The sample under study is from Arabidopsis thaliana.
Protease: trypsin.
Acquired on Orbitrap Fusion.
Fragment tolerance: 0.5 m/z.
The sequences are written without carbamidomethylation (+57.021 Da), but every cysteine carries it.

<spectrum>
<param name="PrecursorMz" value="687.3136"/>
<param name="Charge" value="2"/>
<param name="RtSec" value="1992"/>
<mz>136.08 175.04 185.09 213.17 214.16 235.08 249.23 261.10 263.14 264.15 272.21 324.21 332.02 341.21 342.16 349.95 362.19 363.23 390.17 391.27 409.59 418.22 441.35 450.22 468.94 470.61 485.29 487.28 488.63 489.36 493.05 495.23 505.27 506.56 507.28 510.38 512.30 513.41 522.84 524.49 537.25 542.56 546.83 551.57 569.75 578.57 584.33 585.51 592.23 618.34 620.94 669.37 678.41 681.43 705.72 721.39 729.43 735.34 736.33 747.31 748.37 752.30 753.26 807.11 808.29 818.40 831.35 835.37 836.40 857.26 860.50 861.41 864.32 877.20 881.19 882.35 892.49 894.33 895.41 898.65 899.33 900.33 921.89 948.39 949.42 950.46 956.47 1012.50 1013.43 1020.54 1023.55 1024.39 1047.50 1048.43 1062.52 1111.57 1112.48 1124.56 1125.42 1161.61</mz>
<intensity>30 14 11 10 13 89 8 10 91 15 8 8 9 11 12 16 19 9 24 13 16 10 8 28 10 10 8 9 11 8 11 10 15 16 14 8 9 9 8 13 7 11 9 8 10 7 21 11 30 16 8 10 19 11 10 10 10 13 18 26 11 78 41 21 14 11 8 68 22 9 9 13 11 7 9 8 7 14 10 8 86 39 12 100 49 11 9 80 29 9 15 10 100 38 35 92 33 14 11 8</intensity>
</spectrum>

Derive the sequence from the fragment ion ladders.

Precursor: m/z 687.3136; charge: 2+; neutral mass: 1372.613 Da.

y ions: C-terminus first, starting mass water plus a proton (19.018):
y1 175.04: +156.02 = R
y3 390.17: +215.13 = a gap, perhaps K/Q + S, or N + T
y4 505.27: +115.10 = D
y5 592.23: +86.96 = S
y6 752.30: +160.07 = C(+57.02)
y7 899.33: +147.03 = a mass that would fit F, or M(+15.99)
y8 1012.50: +113.17 = L/I
y9 1111.57: +99.07 = V
MH+ exceeds the last y ion by 262.05, corresponding to a gap, perhaps D + F, or D + M(+15.99), or M + M, or V + Y

b ions in order from the N-terminus, measured from a proton (1.007):
b2 263.14: +262.13 = a gap, perhaps D + F, or D + M(+15.99), or M + M, or V + Y
b3 362.19: +99.05 = V

Reading, N- to C-terminus: [gap 262.13]VL[gap 147.03]CSD[gap 215.13]R (unresolved stretches are given as masses). Any L could be I.

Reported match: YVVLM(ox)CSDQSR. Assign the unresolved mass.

YV weighs 262.132, for the gap of 262.13.
M(ox) weighs 147.035, for the gap of 147.03.
QS weighs 215.091, for the gap of 215.13.
Whole peptide: calculated 1372.612 Da, measured 1372.613.

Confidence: 0.99
Ion assignments: {"y1": 175.04, "a2": 235.08, "b2": 263.14, "b3": 362.19, "y3": 390.17, "y7-H2O^2+": 441.35, "y7^2+": 450.22, "y4": 505.27, "y5": 592.23, "p-H2O^2+": 678.41, "y6": 752.30, "y6 isotope": 753.26, "y7": 899.33, "y7 isotope": 900.33, "y8": 1012.50, "y8 isotope": 1013.43, "y9": 1111.57}